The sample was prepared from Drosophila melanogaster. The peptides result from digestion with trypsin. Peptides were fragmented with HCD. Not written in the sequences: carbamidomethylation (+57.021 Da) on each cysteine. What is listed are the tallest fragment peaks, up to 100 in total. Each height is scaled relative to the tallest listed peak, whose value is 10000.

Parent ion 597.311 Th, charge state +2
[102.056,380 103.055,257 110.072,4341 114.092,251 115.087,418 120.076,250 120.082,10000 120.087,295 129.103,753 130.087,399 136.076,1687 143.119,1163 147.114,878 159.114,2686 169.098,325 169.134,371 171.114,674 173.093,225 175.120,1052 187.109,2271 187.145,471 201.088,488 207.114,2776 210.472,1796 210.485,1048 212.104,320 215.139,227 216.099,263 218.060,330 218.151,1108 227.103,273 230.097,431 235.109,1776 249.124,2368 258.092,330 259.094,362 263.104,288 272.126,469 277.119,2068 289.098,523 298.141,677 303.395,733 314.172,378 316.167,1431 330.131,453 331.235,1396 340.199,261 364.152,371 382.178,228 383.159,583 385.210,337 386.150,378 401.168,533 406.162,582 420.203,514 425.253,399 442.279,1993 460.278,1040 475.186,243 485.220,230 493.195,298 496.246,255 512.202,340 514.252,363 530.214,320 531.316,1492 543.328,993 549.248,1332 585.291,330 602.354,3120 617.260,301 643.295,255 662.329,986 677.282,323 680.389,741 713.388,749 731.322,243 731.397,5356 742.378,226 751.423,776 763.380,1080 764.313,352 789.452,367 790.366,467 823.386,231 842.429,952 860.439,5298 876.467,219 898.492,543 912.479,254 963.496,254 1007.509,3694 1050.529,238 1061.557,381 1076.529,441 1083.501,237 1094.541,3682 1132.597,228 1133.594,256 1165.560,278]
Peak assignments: 147.114 (y1), 218.151 (y2), 331.235 (y3), 460.278 (y4), 531.316 (y5), 602.354 (y6), 731.397 (y7), 860.439 (y8), 1007.509 (y9), 1094.541 (y10), 187.109 (b2), 129.103 (y1-H2O), 130.087 (y1-NH3), 713.388 (y7-H2O), 842.429 (y8-H2O), 1076.529 (y10-H2O), 169.098 (b2-H2O), 316.167 (b3-H2O), 159.114 (a2), 173.093 (EA-CO internal), 201.088 (EA internal), 207.114 (SF-CO internal), 235.109 (SF internal), 249.124 (FE-CO internal), 259.094 (EE internal), 272.126 (EAA internal), 277.119 (FE internal), 314.172 (AEL internal), 330.131 (EEA internal), 364.152 (SFE internal), 385.210 (AAEL internal), 401.168 (EEAA internal), 406.162 (FEE internal), 493.195 (SFEE internal), 102.056 (E immonium), 120.082 (F immonium)
Putative IDs: {"VSFEEAAELAK": "confident, 99%"}
Chemical formula: C53H84N12O19
Calculated mass: 1192.5976 Da
Explained intensity: 63%
Bond coverage: 10 of 10
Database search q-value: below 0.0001
Protein's organism: Drosophila melanogaster
Observed mass: 1192.607 Da
Residues the ladder does not order: none
Apparently also in the isolation window: GILPNKDSSLTIENMR (3+), giving 171.114 (b2), 175.120 (y1), 420.203 (y3), 549.248 (y4), 662.329 (y5), 763.380 (y6), 876.467 (y7), 912.479 (b9), 963.496 (y8), 1050.529 (y9), 1165.560 (y10)